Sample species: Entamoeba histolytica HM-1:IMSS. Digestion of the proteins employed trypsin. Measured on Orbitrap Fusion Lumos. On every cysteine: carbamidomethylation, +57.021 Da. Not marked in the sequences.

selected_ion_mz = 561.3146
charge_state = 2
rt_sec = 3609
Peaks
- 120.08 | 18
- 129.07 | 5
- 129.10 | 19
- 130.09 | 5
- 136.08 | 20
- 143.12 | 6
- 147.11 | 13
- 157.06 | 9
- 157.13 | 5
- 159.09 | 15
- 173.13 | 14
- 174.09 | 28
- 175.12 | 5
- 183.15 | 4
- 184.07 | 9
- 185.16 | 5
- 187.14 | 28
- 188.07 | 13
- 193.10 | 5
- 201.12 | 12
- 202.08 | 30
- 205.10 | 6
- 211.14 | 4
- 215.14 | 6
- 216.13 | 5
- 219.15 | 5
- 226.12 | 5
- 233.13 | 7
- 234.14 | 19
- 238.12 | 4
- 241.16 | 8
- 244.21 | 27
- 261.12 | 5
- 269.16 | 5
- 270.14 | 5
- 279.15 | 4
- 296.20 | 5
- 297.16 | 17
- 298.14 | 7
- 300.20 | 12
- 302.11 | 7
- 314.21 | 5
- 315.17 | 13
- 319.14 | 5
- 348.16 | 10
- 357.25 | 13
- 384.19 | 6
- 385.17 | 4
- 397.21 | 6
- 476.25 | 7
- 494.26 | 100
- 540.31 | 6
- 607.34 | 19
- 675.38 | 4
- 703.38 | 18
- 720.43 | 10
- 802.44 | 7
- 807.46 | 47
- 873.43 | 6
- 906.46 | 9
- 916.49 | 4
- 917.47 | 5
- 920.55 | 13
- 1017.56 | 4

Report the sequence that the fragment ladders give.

The precursor at m/z 561.3146 with charge 2+ has a neutral mass of 1120.615 Da.

From a start of water plus a proton (19.018), the y ions read from the C-terminal end:
y1 147.11: +128.09 = K
y2 234.14: +87.03 = S
y3 397.21: +163.07 = Y
y4 494.26: +97.05 = P
y5 607.34: +113.08 = L/I
y6 720.43: +113.09 = L/I
y7 807.46: +87.03 = S
y8 920.55: +113.09 = L/I
Beyond the last y ion, up to the whole peptide (MH+): 201.07 = possibly N + S (order not shown)

In the b series, reading runs from the N-terminus and begins at a proton (1.007):
b2 202.08: +201.07 = possibly N + S (order not shown)
b3 315.17: +113.09 = L/I

What the steps support is [gap 201.07]LSLLPYSK; they leave the rest open. L is written for L/I.

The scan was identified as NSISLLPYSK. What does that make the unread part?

201.07 Da is NS, whose residues add up to 201.075.
Total: 1120.613 Da calculated, 1120.615 Da from the precursor.

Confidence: 99%
Annotated peaks: 147.11: y1 +K | 234.14: y2 +S | 397.21: y3 +Y | 494.26: y4 +P | 607.34: y5 +L | 720.43: y6 +L | 807.46: y7 +S | 920.55: y8 +I | 202.08: b2 +NS | 315.17: b3 +I | 129.10: y1-H2O | 130.09: y1-NH3 | 216.13: y2-H2O | 476.25: y4-H2O | 184.07: b2-H2O | 297.16: b3-H2O | 298.14: b3-NH3 | 384.19: b4-H2O | 385.17: b4-NH3 | 174.09: a2 | 173.13: int. SI-CO | 183.15: int. LP-CO | 201.12: int. SI | 211.14: int. LP | 233.13: int. PY-CO | 261.12: int. PY | 296.20: int. ISL-H2O | 314.21: int. ISL | 348.16: int. PYS | 136.08: Y immonium